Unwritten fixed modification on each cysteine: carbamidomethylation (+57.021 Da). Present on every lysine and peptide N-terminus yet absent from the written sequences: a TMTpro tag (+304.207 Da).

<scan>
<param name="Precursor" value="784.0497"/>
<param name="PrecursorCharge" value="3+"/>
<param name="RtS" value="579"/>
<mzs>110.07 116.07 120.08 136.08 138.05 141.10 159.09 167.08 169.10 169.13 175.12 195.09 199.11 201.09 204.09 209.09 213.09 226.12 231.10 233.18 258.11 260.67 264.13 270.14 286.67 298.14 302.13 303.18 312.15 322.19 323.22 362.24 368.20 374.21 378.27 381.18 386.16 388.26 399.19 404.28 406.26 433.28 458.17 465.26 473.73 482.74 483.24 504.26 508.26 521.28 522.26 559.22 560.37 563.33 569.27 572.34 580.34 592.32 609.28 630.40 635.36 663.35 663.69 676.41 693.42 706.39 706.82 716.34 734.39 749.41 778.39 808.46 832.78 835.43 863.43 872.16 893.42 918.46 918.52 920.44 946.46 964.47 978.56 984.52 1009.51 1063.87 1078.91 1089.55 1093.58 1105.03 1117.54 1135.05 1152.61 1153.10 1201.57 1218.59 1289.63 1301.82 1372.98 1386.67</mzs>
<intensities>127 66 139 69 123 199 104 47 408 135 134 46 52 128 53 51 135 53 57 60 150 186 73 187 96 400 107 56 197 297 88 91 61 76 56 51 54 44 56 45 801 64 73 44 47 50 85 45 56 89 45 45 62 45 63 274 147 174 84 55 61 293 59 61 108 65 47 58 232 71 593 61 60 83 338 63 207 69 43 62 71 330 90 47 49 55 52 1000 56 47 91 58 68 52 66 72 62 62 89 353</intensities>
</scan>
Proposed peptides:
* TPCAETPAEPVDWAFAQR (confidence 99%)
Mods: only the fixed ones
Elemental formula: C98[13C]7H157N25[15N]2O32S
Calculated monoisotopic mass: 2349.1384 Da
Explained intensity: 61%
Protein: Kinesin-like protein KIF1A (KIF1A, Q12756)
Protein positions: 607-624
Organism: Homo sapiens
Measured neutral mass: 2349.127 Da
Order not shown by the fragments: P2-C3, P10-V11
Matched peaks: {"175.12": "y_1", "303.18": "y_2", "374.21": "y_3", "521.28": "y_4", "592.32": "y_5", "778.39": "y_6", "893.42": "y_7", "1089.55": "y_9", "1218.59": "y_10", "1289.63": "y_11", "1386.67": "y_12", "406.26": "b_1", "663.35": "b_3", "734.39": "b_4", "863.43": "b_5", "964.47": "b_6", "504.26": "y_4-NH3", "1201.57": "y_10-NH3", "946.46": "b_6-H2O", "378.27": "a_1", "635.36": "a_3", "706.39": "a_4", "835.43": "a_5", "141.10": "internal PA-CO", "169.10": "internal PA", "199.11": "internal TP", "201.09": "internal AE", "231.10": "internal ET", "270.14": "internal TPA", "298.14": "internal PAE", "302.13": "internal AET", "312.15": "internal PVD", "399.19": "internal AETP", "458.17": "internal PCAE", "559.22": "internal PCAET", "569.27": "internal PVDWA", "716.34": "internal PVDWAF", "120.08": "imm(F)", "159.09": "imm(W)"}

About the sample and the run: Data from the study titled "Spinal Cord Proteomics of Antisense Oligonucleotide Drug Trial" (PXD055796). The sample material stems from Homo sapiens. Recorded for this sample: run type: fraction series; material: spinal cord tissue; extract: high-pH reversed-phase peptide fraction; fraction: 60. Cleavage enzyme: trypsin. Spectra were acquired by HCD fragmentation; the instrument was Orbitrap Astral.